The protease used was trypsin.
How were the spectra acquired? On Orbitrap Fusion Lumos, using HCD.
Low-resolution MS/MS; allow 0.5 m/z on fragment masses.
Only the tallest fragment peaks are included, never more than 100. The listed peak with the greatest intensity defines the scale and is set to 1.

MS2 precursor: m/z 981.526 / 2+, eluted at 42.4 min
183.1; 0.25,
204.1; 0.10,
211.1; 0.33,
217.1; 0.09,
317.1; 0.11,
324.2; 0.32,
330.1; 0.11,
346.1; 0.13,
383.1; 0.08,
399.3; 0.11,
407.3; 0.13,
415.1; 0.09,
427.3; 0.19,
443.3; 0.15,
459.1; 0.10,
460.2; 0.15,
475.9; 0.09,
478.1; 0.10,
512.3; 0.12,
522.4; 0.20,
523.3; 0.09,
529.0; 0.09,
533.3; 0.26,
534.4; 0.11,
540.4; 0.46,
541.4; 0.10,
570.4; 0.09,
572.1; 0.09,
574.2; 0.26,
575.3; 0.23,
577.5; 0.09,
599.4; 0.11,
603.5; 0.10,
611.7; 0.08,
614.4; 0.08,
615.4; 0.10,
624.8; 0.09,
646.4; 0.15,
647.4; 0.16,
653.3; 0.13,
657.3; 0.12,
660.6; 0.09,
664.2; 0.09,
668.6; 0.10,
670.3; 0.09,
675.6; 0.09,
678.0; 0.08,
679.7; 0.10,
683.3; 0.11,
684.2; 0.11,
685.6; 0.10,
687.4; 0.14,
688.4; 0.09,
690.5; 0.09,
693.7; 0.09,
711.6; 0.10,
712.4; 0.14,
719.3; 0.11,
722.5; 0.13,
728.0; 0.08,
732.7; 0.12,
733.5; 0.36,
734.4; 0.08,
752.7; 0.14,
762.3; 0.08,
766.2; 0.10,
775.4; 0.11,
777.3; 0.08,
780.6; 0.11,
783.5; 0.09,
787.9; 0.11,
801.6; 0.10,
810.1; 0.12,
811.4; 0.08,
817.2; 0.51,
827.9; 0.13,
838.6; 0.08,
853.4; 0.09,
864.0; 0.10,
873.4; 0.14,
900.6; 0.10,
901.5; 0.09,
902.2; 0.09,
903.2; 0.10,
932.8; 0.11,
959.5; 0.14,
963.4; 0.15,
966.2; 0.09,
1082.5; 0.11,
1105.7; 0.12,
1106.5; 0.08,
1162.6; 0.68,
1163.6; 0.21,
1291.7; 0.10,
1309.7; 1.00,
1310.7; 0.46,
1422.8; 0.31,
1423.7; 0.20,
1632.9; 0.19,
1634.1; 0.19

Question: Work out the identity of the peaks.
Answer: 204.1 = y2; 217.1 = b2; 317.1 = y3; 330.1 = b3; 399.3 = a4; 427.3 = b4; 512.3 = a5; 522.4 = b5-18; 523.3 = b5-18 iso1; 533.3 = y5; 534.4 = y5 iso1; 540.4 = b5; 541.4 = b5 iso1; 646.4 = y6; 653.3 = b6; 733.5 = y7; 734.4 = y7 iso1; 817.2 = y16^2; 1105.7 = y11; 1106.5 = y11 iso1; 1162.6 = y12; 1163.6 = y12 iso1; 1291.7 = y13-18; 1309.7 = y13; 1310.7 = y13 iso1; 1422.8 = y14; 1423.7 = y14 iso1; 1632.9 = y16

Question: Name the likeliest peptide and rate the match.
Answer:
#1 TDIPLIFGSDAVSISEIGK: 0.99

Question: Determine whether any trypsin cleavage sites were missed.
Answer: No site was missed.

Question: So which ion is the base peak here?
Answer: The peak at m/z 1309.7 is assigned to y13, which represents the last 13 residues (FGSDAVSISEIGK), charge 1+.